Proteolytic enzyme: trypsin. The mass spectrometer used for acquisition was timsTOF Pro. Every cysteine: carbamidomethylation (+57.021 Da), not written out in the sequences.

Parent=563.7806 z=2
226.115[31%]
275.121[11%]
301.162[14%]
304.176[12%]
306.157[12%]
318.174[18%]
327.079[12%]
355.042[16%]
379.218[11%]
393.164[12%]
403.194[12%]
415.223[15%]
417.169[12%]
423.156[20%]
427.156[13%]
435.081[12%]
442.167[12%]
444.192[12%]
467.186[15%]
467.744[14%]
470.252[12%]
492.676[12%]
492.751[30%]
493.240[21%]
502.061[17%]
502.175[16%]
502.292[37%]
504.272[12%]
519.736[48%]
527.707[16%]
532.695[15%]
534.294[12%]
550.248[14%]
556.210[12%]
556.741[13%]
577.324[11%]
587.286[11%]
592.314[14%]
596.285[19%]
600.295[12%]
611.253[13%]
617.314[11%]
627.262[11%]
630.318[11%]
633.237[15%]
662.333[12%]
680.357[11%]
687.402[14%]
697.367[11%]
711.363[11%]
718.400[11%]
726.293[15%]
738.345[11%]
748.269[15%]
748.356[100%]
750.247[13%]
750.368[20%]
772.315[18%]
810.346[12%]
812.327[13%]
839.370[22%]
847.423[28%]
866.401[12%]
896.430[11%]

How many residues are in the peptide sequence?
Residue count: 11.

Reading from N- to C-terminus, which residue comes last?
Residue: lysine (K).

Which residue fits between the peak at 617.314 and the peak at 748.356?
For a gap of 131.042, the match is methionine (M), with residue mass 131.040.

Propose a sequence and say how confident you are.
AAHVMDLAGNK
Est. probability: 0.99
Could also be: -

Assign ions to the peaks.
748.356 is y(7)+, 502.292 is y(5)+, 492.751 is y(9)++, 847.423 is y(8)+, 318.174 is y(3)+, 600.295 is y(6)-NH3+, 866.401 is b(9)+, 617.314 is y(6)+, 738.345 is b(7)+

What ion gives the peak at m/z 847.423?
Ion: y(8)+. m/z: 847.423. Corresponds to the last 8 residues (VMDLAGNK), charge 1+.

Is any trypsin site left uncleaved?
None.

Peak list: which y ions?
y3, y5, y6, y7, y8 and y9.